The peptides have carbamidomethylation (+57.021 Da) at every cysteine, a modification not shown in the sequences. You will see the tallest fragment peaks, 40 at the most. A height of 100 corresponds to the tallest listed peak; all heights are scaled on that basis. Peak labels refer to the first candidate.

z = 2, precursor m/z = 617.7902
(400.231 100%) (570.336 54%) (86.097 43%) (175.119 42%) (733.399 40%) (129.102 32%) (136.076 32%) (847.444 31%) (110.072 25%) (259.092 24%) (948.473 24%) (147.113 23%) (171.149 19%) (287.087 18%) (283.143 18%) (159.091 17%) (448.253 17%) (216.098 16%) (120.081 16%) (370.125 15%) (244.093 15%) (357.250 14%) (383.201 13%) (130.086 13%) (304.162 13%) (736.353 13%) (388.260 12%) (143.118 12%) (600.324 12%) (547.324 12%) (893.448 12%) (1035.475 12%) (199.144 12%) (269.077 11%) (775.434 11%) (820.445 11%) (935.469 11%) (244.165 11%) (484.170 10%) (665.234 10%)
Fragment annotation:
y1+ +R: 175.119
y3+ +PQ: 400.231
y5+ +GI: 570.336
y6+ +Y: 733.399
y7+ +N: 847.444
b2+ +[Acetyl]-DE: 287.087
y3-NH3+: 383.201
b2-H2O+: 269.077
b3-H2O+: 370.125
b4-H2O+: 484.170
a2+: 259.092
internal TN: 216.098
imm. L/I: 86.097
imm. Y: 136.076
Candidate peptides:
1. [Acetyl]-DETNYGIPQR | very high, 99%
PTMs: acetylation on the N-terminus; Chemical formula: C52H79N15O20; Precursor mass error: +2.6 ppm; Measured neutral mass: 1233.566 Da; Residues the ladder does not order: D1-E2, G6-I7, P8-Q9

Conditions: The sample derives from Homo sapiens. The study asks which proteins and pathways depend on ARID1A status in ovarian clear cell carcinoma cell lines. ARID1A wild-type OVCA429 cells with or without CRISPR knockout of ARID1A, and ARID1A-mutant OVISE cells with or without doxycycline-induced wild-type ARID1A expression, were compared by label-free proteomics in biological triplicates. Sample conditions: strain: OVISE; material: cultured cells; genotype: ARID1A mutant with tet-inducible wild-type ARID1A; treatment: doxycycline (ARID1A induction); dose: 1 µg/ml; time: 96 h; medium: RPMI 1640 with 10% fetal calf serum. The proteins had been digested by trypsin. The spectra were recorded with HCD fragmentation.